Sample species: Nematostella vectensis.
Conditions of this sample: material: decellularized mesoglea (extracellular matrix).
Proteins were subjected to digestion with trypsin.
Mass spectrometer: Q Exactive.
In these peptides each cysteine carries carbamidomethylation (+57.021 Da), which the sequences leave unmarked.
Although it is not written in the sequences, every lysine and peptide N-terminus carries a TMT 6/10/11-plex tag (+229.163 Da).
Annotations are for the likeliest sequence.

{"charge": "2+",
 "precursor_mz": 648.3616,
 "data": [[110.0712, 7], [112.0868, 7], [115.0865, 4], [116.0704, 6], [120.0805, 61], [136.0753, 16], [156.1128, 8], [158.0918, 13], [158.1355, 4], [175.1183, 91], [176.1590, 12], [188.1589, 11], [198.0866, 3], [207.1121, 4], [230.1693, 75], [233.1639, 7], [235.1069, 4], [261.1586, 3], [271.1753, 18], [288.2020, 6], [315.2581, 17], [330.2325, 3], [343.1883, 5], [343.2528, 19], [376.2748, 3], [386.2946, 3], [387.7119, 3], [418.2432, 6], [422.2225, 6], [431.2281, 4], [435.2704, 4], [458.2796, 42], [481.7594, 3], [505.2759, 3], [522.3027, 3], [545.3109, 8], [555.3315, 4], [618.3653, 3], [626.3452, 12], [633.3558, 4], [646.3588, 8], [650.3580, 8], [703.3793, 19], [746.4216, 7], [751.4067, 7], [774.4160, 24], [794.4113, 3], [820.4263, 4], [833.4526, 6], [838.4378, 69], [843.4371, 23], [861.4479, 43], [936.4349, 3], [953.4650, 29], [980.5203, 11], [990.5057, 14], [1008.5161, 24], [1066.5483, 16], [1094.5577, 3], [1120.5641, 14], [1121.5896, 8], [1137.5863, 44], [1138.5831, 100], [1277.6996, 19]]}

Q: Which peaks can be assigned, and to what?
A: {"175.12": "y1", "288.20": "y2", "435.27": "y3", "522.30": "y4", "650.36": "y6", "751.41": "y7", "838.44": "y8", "953.47": "y9", "343.25": "b1", "458.28": "b2", "545.31": "b3", "646.36": "b4", "703.38": "b5", "774.42": "b6", "861.45": "b7", "1008.52": "b8", "1121.59": "b9", "158.09": "y1-17", "271.18": "y2-17", "418.24": "y3-17", "505.28": "y4-17", "820.43": "y8-18", "936.43": "y9-17", "843.44": "b7-18", "990.51": "b8-18", "315.26": "a1", "618.37": "a4", "746.42": "a6", "833.45": "a7", "980.52": "a8", "207.11": "int. SF-28", "233.16": "int. FI-28", "235.11": "int. SF", "261.16": "int. FI", "112.09": "imm(R-17)", "120.08": "imm(F)", "230.17": "cleaved tag"}

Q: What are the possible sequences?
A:
- LDSTGASFIR	0.99

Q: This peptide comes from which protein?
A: Uncharacterized protein (NEMVEDRAFT_v1g171362, A7SJR5), residues 638 to 647.

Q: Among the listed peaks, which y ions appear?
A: y1, y2, y3, y4, y6, y7, y8 and y9.

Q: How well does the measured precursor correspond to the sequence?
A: The error is +0.2 ppm, given a calculated m/z of 648.3615.